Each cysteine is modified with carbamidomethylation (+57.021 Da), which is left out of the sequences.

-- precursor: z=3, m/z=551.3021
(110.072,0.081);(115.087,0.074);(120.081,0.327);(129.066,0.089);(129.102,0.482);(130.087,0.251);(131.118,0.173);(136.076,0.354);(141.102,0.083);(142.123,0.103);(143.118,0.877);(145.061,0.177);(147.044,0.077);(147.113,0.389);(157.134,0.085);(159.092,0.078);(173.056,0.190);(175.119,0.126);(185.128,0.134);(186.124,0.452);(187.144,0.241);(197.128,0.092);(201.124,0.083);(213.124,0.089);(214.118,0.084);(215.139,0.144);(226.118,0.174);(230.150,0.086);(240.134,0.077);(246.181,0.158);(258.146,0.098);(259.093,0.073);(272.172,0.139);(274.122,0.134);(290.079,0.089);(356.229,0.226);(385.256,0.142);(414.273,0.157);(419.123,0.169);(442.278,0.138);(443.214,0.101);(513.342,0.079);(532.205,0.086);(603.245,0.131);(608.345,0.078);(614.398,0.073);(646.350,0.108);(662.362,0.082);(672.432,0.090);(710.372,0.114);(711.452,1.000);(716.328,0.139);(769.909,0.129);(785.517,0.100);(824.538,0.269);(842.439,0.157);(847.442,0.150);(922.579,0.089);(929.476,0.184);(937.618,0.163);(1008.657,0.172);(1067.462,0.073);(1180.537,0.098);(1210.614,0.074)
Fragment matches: 147.113 is y1, 246.181 is y2, 672.432 is y6, 785.517 is y7, 922.579 is y8, 769.909 is y13++, 215.139 is b2, 1180.537 is b10, 129.102 is y1-H2O, 130.087 is y1-NH3, 646.350 is y11-NH3++, 710.372 is y12-H2O++, 197.128 is b2-H2O, 187.144 is a2, 110.072 is immonium H
Rank 1: ITEQEEHIEALLVK - 0.99
PTMs: none
Formula: C73H122N18O25
Monoisotopic mass: 1650.8829 Da
Precursor mass error: +1.0 ppm
Explained intensity: 23%
Protein match: Myosin tail domain-containing protein (GEV33_012127, A0A8J6L999)
Location: 387-400
Organism: Tenebrio molitor
Observed mass: 1650.884 Da
Order taken from the database: E3-E6, E9-A10

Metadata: The biological material was derived from Tenebrio molitor. Sample conditions: material: ovary; time: 1 days post-eclosion. Cleaved with trypsin. MS instrument: Q Exactive HF | fragmentation: HCD.